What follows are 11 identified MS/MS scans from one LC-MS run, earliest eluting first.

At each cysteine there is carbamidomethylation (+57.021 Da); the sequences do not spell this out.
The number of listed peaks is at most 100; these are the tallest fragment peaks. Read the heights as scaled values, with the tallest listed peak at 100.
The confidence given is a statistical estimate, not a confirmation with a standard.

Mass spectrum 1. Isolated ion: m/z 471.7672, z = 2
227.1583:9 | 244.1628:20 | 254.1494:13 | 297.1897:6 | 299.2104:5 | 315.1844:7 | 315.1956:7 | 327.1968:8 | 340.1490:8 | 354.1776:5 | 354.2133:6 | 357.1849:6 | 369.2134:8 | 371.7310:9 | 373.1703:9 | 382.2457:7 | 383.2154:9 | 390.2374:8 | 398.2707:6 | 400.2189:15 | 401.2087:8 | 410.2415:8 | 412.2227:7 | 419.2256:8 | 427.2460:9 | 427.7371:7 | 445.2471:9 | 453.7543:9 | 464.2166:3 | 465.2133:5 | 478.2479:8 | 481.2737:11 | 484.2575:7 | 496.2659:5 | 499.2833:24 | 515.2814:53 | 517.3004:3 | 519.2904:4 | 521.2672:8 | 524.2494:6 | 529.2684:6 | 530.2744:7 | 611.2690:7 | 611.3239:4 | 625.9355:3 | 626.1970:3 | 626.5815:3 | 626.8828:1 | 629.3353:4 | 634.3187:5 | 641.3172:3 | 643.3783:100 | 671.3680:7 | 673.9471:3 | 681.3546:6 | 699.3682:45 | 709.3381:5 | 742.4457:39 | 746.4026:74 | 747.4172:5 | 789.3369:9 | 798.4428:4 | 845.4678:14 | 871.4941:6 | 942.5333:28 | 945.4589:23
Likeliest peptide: AEVKAEAPK
Estimated confidence: confident, 99%
Backbone bonds with an ion: 6 of 8
Assignments:
m/z 643.38: y6
m/z 515.28: y5
m/z 699.37: b7
m/z 742.45: y7
m/z 499.28: b5
m/z 244.16: y2
m/z 400.22: KAEA internal
m/z 481.27: b5-H2O
m/z 427.25: y8-H2O++
m/z 371.73: y7++
m/z 410.24: b4-H2O
m/z 671.37: a7
m/z 427.74: y8-NH3++
m/z 681.35: b7-H2O
m/z 297.19: y3-H2O
m/z 871.49: y8
m/z 299.21: VKA internal

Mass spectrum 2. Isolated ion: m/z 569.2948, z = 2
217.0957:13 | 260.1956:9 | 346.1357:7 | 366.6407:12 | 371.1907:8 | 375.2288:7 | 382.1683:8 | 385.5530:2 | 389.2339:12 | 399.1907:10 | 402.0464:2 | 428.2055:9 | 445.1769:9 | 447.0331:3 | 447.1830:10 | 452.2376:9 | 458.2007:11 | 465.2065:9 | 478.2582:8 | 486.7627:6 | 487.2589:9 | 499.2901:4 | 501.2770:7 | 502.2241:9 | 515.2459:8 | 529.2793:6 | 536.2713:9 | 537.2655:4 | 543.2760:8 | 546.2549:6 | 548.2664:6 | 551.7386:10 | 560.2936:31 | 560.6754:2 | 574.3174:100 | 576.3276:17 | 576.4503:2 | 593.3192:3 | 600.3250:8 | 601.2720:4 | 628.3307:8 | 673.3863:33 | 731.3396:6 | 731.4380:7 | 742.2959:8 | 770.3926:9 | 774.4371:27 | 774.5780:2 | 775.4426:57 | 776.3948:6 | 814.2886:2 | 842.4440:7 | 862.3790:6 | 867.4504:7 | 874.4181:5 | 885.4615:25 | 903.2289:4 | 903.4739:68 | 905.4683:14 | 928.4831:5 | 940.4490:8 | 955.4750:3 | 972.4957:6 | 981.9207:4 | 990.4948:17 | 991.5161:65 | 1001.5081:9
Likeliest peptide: FSETVGQEIK
Estimated confidence: confident, 99%
Backbone bonds with an ion: 7 of 9
Assignments:
m/z 574.32: y5
m/z 903.47: y8
m/z 673.39: y6
m/z 560.29: precursor-H2O++
m/z 774.44: y7
m/z 885.46: y8-H2O
m/z 990.49: y9
m/z 217.10: b2-H2O
m/z 389.23: y3
m/z 447.18: b4-H2O
m/z 452.24: y8++
m/z 465.21: b4
m/z 260.20: y2
m/z 371.19: QEI internal
m/z 346.14: b3-H2O
m/z 972.50: y9-H2O
m/z 486.76: y9-H2O++
m/z 546.25: b5-H2O
m/z 731.34: b7-H2O
m/z 499.29: y4-H2O

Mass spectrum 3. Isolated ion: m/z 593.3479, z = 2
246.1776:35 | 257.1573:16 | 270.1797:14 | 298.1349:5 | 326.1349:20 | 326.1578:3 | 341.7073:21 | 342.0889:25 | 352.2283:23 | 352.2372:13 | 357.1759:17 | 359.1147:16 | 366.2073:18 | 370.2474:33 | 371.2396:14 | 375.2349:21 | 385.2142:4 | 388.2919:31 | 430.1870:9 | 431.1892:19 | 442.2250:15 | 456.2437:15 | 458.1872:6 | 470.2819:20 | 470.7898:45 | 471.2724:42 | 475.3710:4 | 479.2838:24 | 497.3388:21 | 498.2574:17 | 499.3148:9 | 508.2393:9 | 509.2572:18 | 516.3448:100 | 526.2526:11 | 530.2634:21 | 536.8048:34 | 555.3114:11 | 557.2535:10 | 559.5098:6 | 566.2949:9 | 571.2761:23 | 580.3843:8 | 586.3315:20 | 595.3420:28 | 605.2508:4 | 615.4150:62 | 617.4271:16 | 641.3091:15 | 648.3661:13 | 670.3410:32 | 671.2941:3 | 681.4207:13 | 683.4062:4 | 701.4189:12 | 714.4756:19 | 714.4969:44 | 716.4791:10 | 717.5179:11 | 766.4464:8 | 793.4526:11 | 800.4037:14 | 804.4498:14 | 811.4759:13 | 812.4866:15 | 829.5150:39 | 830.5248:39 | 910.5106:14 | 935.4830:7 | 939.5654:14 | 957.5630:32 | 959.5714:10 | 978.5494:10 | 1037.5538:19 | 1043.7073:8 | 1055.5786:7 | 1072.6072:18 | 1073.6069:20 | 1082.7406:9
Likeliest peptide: LDQDVVQKLK
Estimated confidence: confident, 99%
Backbone bonds with an ion: 7 of 9
Assignments:
m/z 516.34: y4
m/z 615.42: y5
m/z 714.50: y6
m/z 829.52: y7
m/z 830.52: y7 isotope
m/z 536.80: y9++
m/z 370.25: QKL internal
m/z 670.34: b6
m/z 957.56: y8
m/z 388.29: y3
m/z 479.28: y8++
m/z 571.28: b5
m/z 1073.61: y9 isotope
m/z 470.28: y8-H2O++
m/z 1072.61: y9
m/z 357.18: b3
m/z 812.49: y7-NH3
m/z 939.57: y8-H2O
m/z 499.31: y4-NH3
m/z 1055.58: y9-NH3
m/z 458.19: DQDV internal

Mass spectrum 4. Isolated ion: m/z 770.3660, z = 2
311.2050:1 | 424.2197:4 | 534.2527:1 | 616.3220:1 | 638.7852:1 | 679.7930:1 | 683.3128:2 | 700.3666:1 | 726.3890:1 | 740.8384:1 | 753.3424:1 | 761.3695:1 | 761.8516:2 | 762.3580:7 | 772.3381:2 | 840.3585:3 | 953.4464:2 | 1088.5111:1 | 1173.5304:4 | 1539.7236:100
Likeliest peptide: QYRNYDLYGGYK
Estimated confidence: probable, 90%
Backbone bonds with an ion: 4 of 11
Assignments:
m/z 1539.72: precursor
m/z 424.22: y4
m/z 1173.53: b9
m/z 840.36: b6
m/z 953.45: b7
m/z 761.85: precursor-NH3++
m/z 700.37: y6

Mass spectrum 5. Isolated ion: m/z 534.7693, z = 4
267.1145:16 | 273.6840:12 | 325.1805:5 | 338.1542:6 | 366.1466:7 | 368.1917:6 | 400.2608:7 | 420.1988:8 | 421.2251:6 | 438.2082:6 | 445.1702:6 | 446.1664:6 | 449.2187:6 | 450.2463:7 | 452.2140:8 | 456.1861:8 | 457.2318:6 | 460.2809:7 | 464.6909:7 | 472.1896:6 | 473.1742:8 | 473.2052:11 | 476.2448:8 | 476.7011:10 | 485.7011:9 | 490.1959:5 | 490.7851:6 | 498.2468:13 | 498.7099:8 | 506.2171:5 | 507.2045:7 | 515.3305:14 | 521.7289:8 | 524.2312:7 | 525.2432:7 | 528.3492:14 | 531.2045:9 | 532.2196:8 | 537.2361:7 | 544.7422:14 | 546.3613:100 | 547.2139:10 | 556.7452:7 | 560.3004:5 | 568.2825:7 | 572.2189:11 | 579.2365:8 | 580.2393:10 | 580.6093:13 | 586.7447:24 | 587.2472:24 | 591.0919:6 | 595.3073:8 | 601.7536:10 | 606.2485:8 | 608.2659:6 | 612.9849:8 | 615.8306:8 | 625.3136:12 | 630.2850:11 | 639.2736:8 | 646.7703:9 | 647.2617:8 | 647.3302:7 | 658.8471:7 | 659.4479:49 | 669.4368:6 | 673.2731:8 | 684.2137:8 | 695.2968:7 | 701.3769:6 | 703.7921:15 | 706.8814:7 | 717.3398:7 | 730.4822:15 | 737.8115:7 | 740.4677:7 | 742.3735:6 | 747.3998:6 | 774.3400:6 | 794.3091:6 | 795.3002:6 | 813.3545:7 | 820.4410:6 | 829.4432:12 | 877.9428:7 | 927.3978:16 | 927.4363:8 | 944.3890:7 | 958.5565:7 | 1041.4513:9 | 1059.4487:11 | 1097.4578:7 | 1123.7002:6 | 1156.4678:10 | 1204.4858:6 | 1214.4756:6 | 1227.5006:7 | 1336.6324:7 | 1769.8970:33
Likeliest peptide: AYMNSVHPDYNNAIASLKK
Estimated confidence: probable, 90%
Backbone bonds with an ion: 6 of 18
Assignments:
m/z 546.36: y5
m/z 659.45: y6
m/z 703.79: b12++
m/z 730.48: y7
m/z 528.35: y5-H2O
m/z 273.68: y5++
m/z 646.77: b11++
m/z 476.24: y17++++
m/z 366.15: b3
m/z 658.85: y12-NH3++
m/z 338.15: a3
m/z 438.21: NSVH internal
m/z 490.20: PDYN internal

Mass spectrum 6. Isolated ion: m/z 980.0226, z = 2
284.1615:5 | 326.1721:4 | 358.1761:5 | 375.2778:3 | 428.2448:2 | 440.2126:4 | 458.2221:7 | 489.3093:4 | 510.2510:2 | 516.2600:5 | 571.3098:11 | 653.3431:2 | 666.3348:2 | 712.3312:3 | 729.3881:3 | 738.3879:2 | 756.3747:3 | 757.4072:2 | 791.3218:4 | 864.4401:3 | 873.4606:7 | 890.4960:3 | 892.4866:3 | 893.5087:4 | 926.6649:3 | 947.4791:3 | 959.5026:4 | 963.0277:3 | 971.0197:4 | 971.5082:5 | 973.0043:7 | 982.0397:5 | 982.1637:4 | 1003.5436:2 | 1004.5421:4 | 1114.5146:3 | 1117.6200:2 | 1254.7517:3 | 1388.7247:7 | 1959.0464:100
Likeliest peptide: LTENIGGASINLSAEDVKK
Estimated confidence: probable, 90%
Backbone bonds with an ion: 5 of 18
Assignments:
m/z 1959.05: precursor
m/z 571.31: b5
m/z 458.22: b4
m/z 1388.72: y14
m/z 971.51: precursor-NH3++
m/z 489.31: y4
m/z 971.02: precursor-H2O++
m/z 326.17: b3-H2O
m/z 440.21: b4-H2O
m/z 864.44: y17-NH3++
m/z 756.37: b8
m/z 738.39: b8-H2O
m/z 1003.54: y9

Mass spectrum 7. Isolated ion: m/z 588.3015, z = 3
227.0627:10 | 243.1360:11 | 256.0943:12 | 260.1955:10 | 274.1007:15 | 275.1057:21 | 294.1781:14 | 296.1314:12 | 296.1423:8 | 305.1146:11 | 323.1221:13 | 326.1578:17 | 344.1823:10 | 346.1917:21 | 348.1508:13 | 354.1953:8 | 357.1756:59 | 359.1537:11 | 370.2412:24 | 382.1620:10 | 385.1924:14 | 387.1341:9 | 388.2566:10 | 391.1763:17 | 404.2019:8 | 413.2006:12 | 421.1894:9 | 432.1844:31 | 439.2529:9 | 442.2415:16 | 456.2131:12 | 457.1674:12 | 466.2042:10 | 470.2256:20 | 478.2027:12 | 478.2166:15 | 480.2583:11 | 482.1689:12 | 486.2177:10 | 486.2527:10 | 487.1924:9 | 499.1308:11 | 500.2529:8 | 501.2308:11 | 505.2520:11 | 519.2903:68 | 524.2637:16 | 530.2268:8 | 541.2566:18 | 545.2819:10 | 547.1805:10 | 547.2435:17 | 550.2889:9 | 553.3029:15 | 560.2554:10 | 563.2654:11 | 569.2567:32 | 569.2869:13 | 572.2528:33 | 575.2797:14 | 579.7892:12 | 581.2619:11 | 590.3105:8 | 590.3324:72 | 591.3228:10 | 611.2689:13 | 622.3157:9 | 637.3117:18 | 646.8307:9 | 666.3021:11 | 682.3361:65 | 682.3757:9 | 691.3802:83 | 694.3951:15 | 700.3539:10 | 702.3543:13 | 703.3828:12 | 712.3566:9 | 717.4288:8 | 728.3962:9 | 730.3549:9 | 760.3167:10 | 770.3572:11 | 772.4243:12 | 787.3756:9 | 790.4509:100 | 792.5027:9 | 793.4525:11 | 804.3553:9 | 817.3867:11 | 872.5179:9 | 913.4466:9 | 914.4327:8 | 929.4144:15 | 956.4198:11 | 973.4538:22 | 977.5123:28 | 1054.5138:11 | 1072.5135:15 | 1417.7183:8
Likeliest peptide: NEIETISGEVTAMQIK
Estimated confidence: confident, 99%
Backbone bonds with an ion: 11 of 15
Assignments:
m/z 790.45: y7
m/z 691.38: y6
m/z 590.33: y5
m/z 519.29: y4
m/z 682.34: b6-H2O
m/z 357.18: b3
m/z 569.26: b5-H2O
m/z 370.24: y3-H2O
m/z 973.45: b9
m/z 346.19: y6++
m/z 1072.51: b10
m/z 274.10: SGE internal
m/z 256.09: SGE-H2O internal
m/z 772.42: y7-H2O
m/z 770.36: b7-NH3
m/z 956.42: b9-NH3
m/z 1054.51: b10-H2O
m/z 227.06: b2-NH3
m/z 344.18: IET internal
m/z 486.22: b4
m/z 700.35: b6
m/z 260.20: y2
m/z 388.26: y3
m/z 787.38: b7
m/z 550.29: y15+++

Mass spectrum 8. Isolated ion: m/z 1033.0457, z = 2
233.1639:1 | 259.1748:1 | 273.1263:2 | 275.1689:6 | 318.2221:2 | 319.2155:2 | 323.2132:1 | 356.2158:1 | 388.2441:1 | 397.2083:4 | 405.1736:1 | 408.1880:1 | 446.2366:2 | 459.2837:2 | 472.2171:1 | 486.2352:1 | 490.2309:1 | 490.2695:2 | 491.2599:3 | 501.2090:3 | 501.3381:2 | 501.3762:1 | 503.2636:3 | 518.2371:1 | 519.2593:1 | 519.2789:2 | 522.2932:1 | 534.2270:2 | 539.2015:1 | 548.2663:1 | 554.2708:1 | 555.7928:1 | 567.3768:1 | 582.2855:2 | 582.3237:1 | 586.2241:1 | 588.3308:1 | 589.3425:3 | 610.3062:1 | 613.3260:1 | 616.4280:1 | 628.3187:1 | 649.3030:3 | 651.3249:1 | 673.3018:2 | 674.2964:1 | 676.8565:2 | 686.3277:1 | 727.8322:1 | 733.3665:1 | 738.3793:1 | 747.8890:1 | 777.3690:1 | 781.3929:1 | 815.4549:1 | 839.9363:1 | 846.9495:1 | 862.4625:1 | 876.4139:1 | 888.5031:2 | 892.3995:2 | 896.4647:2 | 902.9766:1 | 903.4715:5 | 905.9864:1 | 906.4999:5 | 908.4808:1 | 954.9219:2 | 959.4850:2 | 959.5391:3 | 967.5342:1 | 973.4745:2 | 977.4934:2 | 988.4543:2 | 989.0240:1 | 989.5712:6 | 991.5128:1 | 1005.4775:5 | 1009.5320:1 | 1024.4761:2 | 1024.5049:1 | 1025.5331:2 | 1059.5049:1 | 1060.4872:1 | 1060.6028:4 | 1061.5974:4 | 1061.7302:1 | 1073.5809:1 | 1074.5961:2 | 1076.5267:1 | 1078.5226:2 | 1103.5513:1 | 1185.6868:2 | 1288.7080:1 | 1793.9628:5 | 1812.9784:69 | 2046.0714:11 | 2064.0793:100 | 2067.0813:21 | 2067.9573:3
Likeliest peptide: FINAGQTCIAPDYILIQK
Estimated confidence: probable, 90%
Backbone bonds with an ion: 8 of 17
Assignments:
m/z 989.57: y8
m/z 275.17: y2
m/z 1005.48: b9
m/z 1061.60: y9 isotope
m/z 1060.60: y9
m/z 503.26: b5
m/z 988.45: b9-NH3
m/z 977.49: a9
m/z 501.34: y4
m/z 892.40: b8
m/z 446.24: b4
m/z 1059.50: b10-NH3
m/z 233.16: a2
m/z 902.98: y16++
m/z 1076.53: b10
m/z 522.29: y9-NH3++
m/z 486.24: b5-NH3

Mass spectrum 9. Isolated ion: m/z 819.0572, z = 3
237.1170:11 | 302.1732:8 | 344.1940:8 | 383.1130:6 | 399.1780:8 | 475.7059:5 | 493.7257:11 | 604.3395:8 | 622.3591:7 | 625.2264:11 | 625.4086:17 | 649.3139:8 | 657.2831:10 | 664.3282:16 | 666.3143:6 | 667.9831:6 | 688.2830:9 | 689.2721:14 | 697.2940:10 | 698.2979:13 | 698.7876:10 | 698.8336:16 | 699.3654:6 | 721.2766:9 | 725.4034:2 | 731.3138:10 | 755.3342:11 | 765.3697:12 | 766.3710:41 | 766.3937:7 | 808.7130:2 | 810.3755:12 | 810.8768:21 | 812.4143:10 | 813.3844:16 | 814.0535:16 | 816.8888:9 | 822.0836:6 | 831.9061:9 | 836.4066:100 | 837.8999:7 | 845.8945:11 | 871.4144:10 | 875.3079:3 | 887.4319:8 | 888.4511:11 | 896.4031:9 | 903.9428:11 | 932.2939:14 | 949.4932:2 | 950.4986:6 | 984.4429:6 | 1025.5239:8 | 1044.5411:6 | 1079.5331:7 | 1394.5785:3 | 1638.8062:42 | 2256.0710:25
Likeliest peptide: YDTNKFSQMYDLLATPNMFR
Estimated confidence: probable, 90%
Backbone bonds with an ion: 6 of 19
Assignments:
m/z 836.41: y7
m/z 810.88: b13++ isotope
m/z 813.38: precursor-NH3+++
m/z 664.33: y5
m/z 765.37: y6
m/z 810.38: b13++
m/z 845.89: b14++
m/z 697.29: b11++
m/z 688.28: b11-H2O++
m/z 896.40: b15++
m/z 344.19: TNK internal
m/z 984.44: b8
m/z 949.49: y8

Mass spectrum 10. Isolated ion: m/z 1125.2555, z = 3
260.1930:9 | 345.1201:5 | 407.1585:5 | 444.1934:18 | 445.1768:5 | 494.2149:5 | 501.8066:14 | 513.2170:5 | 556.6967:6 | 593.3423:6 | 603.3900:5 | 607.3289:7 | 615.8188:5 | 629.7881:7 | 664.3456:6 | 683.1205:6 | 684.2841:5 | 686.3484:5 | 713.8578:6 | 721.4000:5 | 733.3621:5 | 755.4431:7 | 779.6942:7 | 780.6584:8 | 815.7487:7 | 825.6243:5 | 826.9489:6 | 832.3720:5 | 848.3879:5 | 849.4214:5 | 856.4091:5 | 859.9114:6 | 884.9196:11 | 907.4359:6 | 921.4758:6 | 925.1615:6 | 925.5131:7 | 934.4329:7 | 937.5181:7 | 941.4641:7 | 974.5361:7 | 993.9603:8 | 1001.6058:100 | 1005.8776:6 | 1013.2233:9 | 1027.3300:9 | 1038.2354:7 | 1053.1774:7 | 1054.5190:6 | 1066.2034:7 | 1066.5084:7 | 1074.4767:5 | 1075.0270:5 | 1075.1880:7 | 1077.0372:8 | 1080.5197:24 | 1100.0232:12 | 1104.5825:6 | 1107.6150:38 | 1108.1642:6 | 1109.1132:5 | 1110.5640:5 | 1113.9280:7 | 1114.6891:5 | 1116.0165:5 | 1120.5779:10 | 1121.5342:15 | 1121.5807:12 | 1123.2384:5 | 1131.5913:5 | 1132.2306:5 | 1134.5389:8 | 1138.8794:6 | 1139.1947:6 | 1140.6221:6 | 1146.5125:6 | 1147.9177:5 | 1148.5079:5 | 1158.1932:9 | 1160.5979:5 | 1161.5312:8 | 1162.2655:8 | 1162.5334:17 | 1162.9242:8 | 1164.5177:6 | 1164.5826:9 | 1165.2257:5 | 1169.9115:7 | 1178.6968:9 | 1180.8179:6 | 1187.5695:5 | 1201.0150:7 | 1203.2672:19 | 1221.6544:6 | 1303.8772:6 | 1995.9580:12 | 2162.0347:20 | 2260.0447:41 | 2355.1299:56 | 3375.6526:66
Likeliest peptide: SCPVSSTITNNPPAVNAGIDYTIPISTPFVLK
Estimated confidence: probable, 90%
Backbone bonds with an ion: 10 of 31
Assignments:
m/z 1001.61: y9
m/z 2355.13: b23-H2O
m/z 2260.04: b22
m/z 444.19: b4
m/z 1995.96: b20
m/z 260.19: y2
m/z 1161.53: b11
m/z 974.54: y18++
m/z 345.12: b3
m/z 1114.69: y10
m/z 513.22: b5-H2O
m/z 832.37: b8
m/z 603.39: y5

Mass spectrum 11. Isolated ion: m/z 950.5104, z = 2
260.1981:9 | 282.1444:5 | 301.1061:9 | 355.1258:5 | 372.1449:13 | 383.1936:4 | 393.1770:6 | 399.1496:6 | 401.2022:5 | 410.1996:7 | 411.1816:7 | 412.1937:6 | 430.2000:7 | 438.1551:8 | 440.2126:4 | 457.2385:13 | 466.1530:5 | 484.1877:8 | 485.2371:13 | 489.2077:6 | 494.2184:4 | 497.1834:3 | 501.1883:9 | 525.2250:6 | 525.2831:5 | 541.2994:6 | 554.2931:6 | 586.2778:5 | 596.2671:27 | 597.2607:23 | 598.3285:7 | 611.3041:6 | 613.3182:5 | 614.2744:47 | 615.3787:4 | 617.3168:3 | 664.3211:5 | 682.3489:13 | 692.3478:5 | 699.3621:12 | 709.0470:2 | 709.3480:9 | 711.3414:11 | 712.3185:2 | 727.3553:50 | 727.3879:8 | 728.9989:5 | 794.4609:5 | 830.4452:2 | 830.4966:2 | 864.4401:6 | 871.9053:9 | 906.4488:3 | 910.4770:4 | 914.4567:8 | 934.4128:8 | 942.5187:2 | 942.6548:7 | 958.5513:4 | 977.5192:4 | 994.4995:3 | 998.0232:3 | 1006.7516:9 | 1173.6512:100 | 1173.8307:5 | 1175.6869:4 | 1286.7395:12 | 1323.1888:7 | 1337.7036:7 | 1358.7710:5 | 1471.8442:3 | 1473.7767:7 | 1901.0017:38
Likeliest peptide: EIGENAIPVIFDLNDLK
Estimated confidence: probable, 90%
Backbone bonds with an ion: 6 of 16
Assignments:
m/z 1173.65: y10
m/z 727.36: b7
m/z 614.27: b6
m/z 596.27: b6-H2O
m/z 597.26: b6-NH3
m/z 699.36: y6-H2O
m/z 1286.74: y11
m/z 260.20: y2
m/z 709.35: b7-H2O
m/z 411.18: b4-H2O
m/z 525.23: b5-H2O
m/z 864.44: y7
m/z 586.28: a6
m/z 282.14: b3-H2O
m/z 977.52: y8
m/z 906.45: b9-NH3
m/z 1471.84: y13

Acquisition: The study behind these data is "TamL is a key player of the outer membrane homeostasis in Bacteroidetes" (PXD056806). Organism(s): Flavobacterium johnsoniae. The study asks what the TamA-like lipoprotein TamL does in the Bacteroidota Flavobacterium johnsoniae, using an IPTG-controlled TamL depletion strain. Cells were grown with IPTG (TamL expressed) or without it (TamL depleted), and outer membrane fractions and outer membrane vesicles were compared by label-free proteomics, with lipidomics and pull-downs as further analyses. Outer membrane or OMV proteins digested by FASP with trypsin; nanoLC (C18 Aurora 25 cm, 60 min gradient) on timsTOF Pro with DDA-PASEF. Recorded for this sample: medium: CYE medium. The peptides result from digestion with trypsin. Instrument used: timsTOF Pro.